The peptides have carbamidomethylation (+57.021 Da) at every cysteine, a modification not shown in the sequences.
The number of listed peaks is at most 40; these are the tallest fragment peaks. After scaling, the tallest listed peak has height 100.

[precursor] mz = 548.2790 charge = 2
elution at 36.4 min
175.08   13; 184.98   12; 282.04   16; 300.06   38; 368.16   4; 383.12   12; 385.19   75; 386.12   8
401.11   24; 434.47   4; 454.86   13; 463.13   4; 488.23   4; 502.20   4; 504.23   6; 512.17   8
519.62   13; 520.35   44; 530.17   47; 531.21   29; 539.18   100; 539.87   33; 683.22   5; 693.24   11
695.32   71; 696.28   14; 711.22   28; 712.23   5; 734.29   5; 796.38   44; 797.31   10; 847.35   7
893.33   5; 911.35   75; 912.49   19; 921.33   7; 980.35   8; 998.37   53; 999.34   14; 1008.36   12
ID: PSDTFYPIR
Assignment confidence: 0.99
Mass error: +3.5 ppm; Share of listed intensity explained: 79%; Bonds covered: 6 of 8; Measured neutral mass: 1094.543 Da; Stretches of unproven order: F5-Y6, P7-I8
Interpreted peaks: y1+ (175.08), b2+ (184.98), b3-H2O+ (282.04), b3+ (300.06), y3-NH3+ (368.16), b4-H2O+ (383.12), y3+ (385.19), y3+ 13C (386.12), b4+ (401.11), b5-H2O+ (530.17), parent-H2O++ (539.18), a6+ (683.22), b6-H2O+ (693.24), y5+ (695.32), y5+ 13C (696.28), b6+ (711.22), b6+ 13C (712.23), y6+ (796.38), y6+ 13C (797.31), y7+ (911.35), y7+ 13C (912.49), b8+ (921.33), y8-H2O+ (980.35), y8+ (998.37), y8+ 13C (999.34)

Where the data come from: Sample details: run type: standard; material: synthetic tryptic peptide pool. Acquisition details: instrument Orbitrap Fusion ETD, fragmentation CID. Fragments were measured at unit resolution, so match them within 0.5 m/z. The peptides are synthetic standards.